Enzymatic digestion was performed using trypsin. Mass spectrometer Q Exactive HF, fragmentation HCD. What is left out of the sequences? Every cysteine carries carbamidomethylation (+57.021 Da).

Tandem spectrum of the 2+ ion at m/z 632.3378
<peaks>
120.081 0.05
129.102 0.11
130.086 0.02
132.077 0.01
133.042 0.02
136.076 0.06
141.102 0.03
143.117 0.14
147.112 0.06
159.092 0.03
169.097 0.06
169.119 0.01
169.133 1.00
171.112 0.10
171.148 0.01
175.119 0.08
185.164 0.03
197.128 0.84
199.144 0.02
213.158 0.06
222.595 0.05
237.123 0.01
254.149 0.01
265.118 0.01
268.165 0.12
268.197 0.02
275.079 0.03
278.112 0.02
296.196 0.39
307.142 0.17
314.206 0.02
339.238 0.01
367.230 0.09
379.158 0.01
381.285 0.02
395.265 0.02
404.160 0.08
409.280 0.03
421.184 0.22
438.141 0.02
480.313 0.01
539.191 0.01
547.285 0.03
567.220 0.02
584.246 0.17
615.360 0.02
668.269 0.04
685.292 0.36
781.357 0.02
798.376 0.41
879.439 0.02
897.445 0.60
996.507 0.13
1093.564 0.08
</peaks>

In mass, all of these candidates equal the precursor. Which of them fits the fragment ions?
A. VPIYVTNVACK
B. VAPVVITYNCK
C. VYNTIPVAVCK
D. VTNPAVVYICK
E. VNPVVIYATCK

Select B (VAPVVITYNCK).

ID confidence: very strong
Identified fragments: 147.112 [y1], 307.142 [y2], 421.184 [y3], 584.246 [y4], 685.292 [y5], 798.376 [y6], 897.445 [y7], 996.507 [y8], 1093.564 [y9], 547.285 [y9++], 171.112 [b2], 268.165 [b3], 367.230 [b4], 129.102 [y1-H2O], 130.086 [y1-NH3], 404.160 [y3-NH3], 567.220 [y4-NH3], 668.269 [y5-NH3], 781.357 [y6-NH3], 879.439 [y7-H2O], 143.117 [a2], 339.238 [a4], 141.102 [int AP-CO], 169.097 [int AP], 169.133 [int PV-CO], 171.148 [int VV-CO], 185.164 [int VI-CO], 197.128 [int PV], 199.144 [int VV], 213.158 [int VI], 237.123 [int TY-CO], 265.118 [int TY], 275.079 [int NC], 278.112 [int YN], 296.196 [int PVV], 314.206 [int VIT], 379.158 [int TYN], 409.280 [int PVVI], 438.141 [int YNC], 539.191 [int TYNC], 133.042 [imm(C(cam))], 136.076 [imm(Y)]